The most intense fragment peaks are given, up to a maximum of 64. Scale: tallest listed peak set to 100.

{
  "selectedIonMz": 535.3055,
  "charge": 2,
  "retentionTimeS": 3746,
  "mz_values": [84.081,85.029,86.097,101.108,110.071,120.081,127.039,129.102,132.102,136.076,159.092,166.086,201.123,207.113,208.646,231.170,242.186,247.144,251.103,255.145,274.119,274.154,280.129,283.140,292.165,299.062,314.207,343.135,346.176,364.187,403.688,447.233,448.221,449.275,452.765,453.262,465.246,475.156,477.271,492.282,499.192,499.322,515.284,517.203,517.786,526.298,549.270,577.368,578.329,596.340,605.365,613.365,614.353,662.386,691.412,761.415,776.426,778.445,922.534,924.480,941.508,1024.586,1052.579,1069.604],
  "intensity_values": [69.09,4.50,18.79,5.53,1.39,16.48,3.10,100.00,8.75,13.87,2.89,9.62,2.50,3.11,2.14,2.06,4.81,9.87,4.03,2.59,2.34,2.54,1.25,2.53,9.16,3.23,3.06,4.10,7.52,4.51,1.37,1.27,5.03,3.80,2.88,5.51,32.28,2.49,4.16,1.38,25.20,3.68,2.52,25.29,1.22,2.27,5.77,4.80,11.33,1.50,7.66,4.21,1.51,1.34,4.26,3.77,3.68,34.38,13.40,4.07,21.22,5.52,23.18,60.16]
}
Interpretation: KYSLIKGNF
ID confidence: 99%
Not ruled out: -
Elemental formula: C51H80N12O13; Calculated mass: 1068.5968 Da; Precursor mass error: -0.3 ppm; Explained intensity: 55%; Cleavages seen: 7 of 8; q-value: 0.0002; Taxon: Homo sapiens; Observed mass: 1068.596 Da; Order not shown by the fragments: K6-G7
Ion assignments: 84.081 -> immonium K-NH3 | 86.097 -> immonium L/I | 101.108 -> a1 | 120.081 -> immonium F | 136.076 -> immonium Y | 166.086 -> y1 | 274.154 -> b2-H2O | 280.129 -> y2 | 292.165 -> b2 | 314.207 -> int SLI | 346.176 -> int YSL-H2O | 364.187 -> int YSL | 447.233 -> y4-H2O | 448.221 -> y4-NH3 | 452.765 -> b8²⁺ | 465.246 -> y4 | 477.271 -> int YSLI | 492.282 -> b4 | 526.298 -> precursor-H2O²⁺ | 577.368 -> a5 | 578.329 -> y5 | 605.365 -> b5 | 691.412 -> y6 | 761.415 -> y7-NH3 | 778.445 -> y7 | 924.480 -> y8-NH3 | 941.508 -> y8 | 1069.604 -> precursor

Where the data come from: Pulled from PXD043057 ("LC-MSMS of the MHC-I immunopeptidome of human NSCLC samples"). Taxon: Homo sapiens. Conditions of this sample: material: lung tumor tissue; clinical group: non-small cell lung carcinoma; extract: MHC class I immunoprecipitation (W6/32), eluted peptides. Note that the peptides were measured with no protease digestion. MS used: orbitrap.